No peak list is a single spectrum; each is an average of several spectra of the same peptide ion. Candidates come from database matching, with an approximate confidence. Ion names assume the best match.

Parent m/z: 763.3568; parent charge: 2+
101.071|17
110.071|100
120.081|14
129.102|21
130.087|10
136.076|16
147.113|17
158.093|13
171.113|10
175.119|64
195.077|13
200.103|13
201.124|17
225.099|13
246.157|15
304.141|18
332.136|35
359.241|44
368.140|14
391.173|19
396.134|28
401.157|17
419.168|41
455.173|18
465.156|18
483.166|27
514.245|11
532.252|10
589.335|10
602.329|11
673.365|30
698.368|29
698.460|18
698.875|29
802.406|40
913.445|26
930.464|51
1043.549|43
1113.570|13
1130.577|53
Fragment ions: {"y1": 175.12, "y2": 246.16, "y3": 359.24, "y5": 602.33, "y6": 673.37, "y7": 802.41, "y8": 930.46, "y9": 1043.55, "y10": 1130.58, "b3": 396.13, "b4": 483.17, "y1-NH3": 158.09, "y8-NH3": 913.45, "b2-CH4SO": 195.08, "b3-CH4SO": 332.14, "b4-CH4SO": 419.17, "b4-H2O": 465.16, "b5-CH4SO": 532.25, "a3": 368.14, "a4": 455.17, "int. AQ": 200.10, "int. SL": 201.12, "int. HS": 225.10, "Imm-Q": 101.07, "Imm-H": 110.07}
Potential peptides:
1. Q[Gln->pyro-Glu]M[Oxidation]HSLQEAQDIAR (99%)
PTMs: cyclisation to pyroglutamate on Q1 and oxidation on M2; Explained intensity: 75%; Backbone bonds with an ion: 9 of 12; Organism: Escherichia coli; Residues the ladder does not order: Q1-H3, Q9-D10

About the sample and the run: The sample originates from Escherichia coli. Frag. method: HCD.